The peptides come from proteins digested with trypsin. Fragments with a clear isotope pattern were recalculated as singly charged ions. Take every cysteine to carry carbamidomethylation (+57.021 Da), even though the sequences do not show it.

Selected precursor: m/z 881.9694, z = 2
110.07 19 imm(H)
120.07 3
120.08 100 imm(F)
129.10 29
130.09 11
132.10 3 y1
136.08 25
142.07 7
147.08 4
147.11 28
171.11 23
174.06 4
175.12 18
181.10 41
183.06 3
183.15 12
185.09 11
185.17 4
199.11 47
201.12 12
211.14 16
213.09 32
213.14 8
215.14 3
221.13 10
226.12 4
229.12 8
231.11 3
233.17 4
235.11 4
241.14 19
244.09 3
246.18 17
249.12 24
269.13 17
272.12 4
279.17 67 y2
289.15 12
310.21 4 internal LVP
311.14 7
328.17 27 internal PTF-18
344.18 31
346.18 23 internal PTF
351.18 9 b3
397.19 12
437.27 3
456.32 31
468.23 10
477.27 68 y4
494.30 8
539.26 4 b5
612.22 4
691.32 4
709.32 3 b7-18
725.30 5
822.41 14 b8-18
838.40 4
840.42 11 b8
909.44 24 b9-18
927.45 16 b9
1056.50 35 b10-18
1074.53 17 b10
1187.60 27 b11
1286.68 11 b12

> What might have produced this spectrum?
VNHSTSTLSFLVPTFL
Confidence: firm, 99%
Close rivals: none

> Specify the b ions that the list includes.
b3, b5, b8, b9, b10, b11 and b12.

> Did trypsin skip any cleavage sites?
Zero missed sites.